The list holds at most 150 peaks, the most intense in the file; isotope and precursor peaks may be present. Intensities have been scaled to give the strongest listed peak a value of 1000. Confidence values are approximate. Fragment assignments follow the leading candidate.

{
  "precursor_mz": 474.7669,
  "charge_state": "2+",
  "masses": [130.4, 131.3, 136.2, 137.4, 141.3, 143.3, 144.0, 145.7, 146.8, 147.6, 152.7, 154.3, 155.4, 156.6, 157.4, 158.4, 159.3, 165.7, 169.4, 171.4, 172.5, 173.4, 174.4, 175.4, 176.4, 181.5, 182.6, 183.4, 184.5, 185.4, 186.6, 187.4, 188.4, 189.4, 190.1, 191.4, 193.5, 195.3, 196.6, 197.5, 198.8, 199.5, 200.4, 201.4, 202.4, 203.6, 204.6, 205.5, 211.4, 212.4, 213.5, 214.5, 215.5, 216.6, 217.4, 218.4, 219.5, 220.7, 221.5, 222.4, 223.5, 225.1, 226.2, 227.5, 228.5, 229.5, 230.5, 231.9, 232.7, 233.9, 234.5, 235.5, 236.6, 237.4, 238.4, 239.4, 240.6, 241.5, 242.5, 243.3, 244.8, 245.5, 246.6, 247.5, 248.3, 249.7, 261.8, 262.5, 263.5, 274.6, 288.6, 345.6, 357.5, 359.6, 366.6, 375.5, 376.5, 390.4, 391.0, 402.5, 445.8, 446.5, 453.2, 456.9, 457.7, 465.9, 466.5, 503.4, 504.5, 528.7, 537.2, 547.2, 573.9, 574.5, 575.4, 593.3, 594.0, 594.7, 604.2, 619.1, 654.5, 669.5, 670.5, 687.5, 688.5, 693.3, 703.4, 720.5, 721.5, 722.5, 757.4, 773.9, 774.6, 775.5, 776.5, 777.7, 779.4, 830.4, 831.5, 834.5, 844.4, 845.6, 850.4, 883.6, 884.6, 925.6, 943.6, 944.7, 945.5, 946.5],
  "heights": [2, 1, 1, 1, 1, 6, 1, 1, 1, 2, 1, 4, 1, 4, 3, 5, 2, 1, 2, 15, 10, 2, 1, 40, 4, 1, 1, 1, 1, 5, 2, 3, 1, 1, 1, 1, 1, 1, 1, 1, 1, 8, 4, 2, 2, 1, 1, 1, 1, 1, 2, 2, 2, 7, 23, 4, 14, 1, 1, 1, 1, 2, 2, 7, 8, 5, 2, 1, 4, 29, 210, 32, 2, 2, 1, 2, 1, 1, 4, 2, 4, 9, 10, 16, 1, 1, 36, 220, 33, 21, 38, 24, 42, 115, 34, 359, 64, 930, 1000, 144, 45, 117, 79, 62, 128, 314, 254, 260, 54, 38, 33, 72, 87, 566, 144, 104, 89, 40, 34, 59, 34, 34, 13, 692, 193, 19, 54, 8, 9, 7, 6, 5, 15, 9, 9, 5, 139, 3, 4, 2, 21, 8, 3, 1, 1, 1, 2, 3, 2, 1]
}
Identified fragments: {"175.4": "y1 +R", "345.6": "y3 +AV", "402.5": "y4 +G", "503.4": "y5 +T", "574.5": "y6 +A", "687.5": "y7 +L", "262.5": "b2 +NF", "375.5": "b3 +L", "446.5": "b4 +A", "547.2": "b5 +T", "669.5": "y7-H2O", "357.5": "b3-H2O", "234.5": "a2", "465.9": "precursor-H2O(2+)", "376.5": "b3 isotope", "504.5": "y5 isotope", "575.4": "y6 isotope", "670.5": "y7-H2O isotope", "688.5": "y7 isotope"}
Matches:
- NFLATGAVR, probability 99%
Calculated mass: 947.5189 Da
Error: +0.4 ppm
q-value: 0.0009
Protein match: Allophycocyanin subunit alpha-B (apcD, O68966)
Protein positions: 28-36
Measured neutral mass: 947.519 Da
Stretches of unproven order: N1-F2, A7-V8

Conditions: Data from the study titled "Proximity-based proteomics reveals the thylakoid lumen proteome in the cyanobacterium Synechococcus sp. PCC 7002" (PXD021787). Organisms in this study: Synechococcus sp. and Picosynechococcus sp. PCC 7002. Recorded for this sample: strain: PCC 7002; material: cells; medium: A+ medium, 37 °C, continuous light; treatment: biotin-phenol 2.5 mM 30 min then H2O2 10 mM 1 min (APEX2 labelling); extract: streptavidin enrichment of biotinylated proteins, on-bead trypsin digest. For digestion, trypsin was used. Data were collected on Q Exactive HF-X. The fragment scans are low resolution (about ±0.5 m/z).